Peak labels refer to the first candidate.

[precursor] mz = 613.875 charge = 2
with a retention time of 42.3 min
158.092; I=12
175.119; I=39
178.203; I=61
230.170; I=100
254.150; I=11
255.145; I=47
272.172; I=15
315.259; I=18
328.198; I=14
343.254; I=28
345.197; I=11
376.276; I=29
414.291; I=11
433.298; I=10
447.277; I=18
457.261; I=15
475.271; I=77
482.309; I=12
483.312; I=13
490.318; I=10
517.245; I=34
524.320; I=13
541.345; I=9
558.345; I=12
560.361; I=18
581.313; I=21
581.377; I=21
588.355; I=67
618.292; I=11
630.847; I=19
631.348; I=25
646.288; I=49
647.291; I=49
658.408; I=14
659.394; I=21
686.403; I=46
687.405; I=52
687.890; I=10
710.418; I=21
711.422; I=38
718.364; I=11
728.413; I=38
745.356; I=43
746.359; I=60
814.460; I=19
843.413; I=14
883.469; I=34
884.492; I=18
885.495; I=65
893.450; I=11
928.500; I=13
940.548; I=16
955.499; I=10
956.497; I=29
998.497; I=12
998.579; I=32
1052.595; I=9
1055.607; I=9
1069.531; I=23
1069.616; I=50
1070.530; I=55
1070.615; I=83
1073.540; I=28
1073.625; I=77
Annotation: 158.092 -> y1-17 | 175.119 -> y1 | 230.170 -> intact tag | 315.259 -> a1 | 328.198 -> y3-17 | 343.254 -> b1 | 414.291 -> b2 | 483.312 -> b3-18 | 524.320 -> y5-17 | 541.345 -> y5 | 558.345 -> b4 | 658.408 -> a5 | 686.403 -> b5 | 884.492 -> y9
Candidate: [+229.1629]-LASGQPVGLR
ID confidence: 90%
PTMs: a TMT 6/10/11-plex tag on the N-terminus
Elemental formula: C51[13C]4H96N15[15N]O15
Theoretical neutral mass: 1225.7346 Da
Explained intensity: 19%
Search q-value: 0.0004
Protein: Glutamine--tRNA ligase (Qars1, Q8BML9)
Location: 630-639
Taxon: Mus musculus
Apparently also in the isolation window: [+229.1629]-DGDEVPLPR [z=2] - 272.172 -> y2 | 482.309 -> y4 | 517.245 -> b3 | 581.377 -> y5 | 646.288 -> b4 | 710.418 -> y6 | 745.356 -> b5 | 955.499 -> b7

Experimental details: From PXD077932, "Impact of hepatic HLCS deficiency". Taxon: Mus musculus. Sample details: run type: fraction series; material: liver; genotype: Hlcs floxed; time: 24 h fasted; tmt mix: eGFP-injected control and iCre-injected Hlcs liver knockout; fraction: 3. The peptides result from digestion with trypsin. Note that the data were acquired on Orbitrap Fusion Lumos with HCD fragmentation.